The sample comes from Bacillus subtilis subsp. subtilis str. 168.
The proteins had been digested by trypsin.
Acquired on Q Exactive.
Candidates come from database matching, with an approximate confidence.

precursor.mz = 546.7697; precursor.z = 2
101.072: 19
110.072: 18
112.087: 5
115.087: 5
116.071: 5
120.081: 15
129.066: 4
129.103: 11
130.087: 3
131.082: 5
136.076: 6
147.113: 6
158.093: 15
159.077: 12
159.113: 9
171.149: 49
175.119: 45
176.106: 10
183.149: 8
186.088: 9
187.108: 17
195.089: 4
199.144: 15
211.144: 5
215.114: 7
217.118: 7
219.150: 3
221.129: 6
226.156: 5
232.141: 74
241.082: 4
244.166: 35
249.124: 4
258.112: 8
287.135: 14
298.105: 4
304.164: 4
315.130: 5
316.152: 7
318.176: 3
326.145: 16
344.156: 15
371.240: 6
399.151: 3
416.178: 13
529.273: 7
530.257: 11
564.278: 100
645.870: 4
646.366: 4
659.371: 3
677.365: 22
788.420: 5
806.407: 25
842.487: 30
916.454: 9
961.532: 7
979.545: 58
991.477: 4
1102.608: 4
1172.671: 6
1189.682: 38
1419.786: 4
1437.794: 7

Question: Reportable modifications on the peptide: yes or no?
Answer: Nope.

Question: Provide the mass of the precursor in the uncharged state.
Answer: 1091.525 Da [(m/z − 1.00728) × 2].

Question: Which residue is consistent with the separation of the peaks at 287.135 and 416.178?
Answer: Delta = 129.043; match: glutamate (E) (residue mass 129.043).

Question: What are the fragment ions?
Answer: 175.119 [y_1 +R], 304.164 [y_2 +E], 564.278 [y_4 +PY], 677.365 [y_5 +I], 806.407 [y_6 +E], 991.477 [y_8 +GQ], 159.077 [b_2 +TG], 287.135 [b_3 +Q], 416.178 [b_4 +E], 158.093 [y_1-NH3], 916.454 [y_7-H2O], 399.151 [b_4-NH3], 131.082 [a_2], 315.130 [int(GQE)], 101.072 [imm(Q)], 112.087 [imm(R-NH3)], 136.076 [imm(Y)]

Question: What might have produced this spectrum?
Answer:
1. TGQEIPYER 99%

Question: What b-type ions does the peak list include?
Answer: b2, b3 and b4.